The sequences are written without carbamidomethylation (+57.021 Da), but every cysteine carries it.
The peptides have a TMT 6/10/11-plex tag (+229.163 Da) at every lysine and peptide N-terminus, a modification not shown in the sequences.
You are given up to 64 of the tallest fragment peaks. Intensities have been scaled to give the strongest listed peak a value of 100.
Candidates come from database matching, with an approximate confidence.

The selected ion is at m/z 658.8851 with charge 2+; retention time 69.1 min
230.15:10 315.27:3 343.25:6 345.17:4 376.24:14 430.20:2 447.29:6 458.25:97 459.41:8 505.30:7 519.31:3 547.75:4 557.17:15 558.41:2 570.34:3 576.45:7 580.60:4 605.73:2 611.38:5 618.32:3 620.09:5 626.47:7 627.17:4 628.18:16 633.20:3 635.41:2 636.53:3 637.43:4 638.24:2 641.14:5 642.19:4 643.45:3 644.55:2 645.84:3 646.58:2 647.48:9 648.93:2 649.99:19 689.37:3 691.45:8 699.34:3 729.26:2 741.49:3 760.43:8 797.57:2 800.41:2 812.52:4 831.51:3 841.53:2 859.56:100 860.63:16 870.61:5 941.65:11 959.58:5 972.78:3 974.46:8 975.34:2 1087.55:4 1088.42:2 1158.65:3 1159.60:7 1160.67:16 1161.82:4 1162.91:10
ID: LDPAWEK
Probability correct: 95%
Chemical formula: C56[13C]8H99N11[15N]2O16; Error: +1.1 ppm; Precursor neutral mass: 1315.756 Da; Specificity: one end was not made by the enzyme; Residues the ladder does not order: P3-A4
Fragment ions: 315.27: a1, 343.25: b1, 376.24: y1, 430.20: a2, 458.25: b2, 459.41: b2 isotope, 505.30: y2, 626.47: b4, 649.99: precursor-H2O++, 691.45: y3, 812.52: b5, 841.53: y5-H2O, 859.56: y5, 860.63: y5 isotope, 941.65: b6, 974.46: y6, 975.34: y6 isotope

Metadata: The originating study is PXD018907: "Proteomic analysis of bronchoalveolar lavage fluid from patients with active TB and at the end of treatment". organism=Homo sapiens. Conditions of this sample: material: bronchoalveolar lavage fluid supernatant; mixed groups: active TB pretreatment and end of treatment in one TMT set; extract: albumin and IgG depleted, C18 StageTip fractionated peptides; fraction: fraction 4. The protease used was trypsin. Setup: Orbitrap Fusion Lumos, CID. MS2 resolution: low (0.5 m/z tolerance).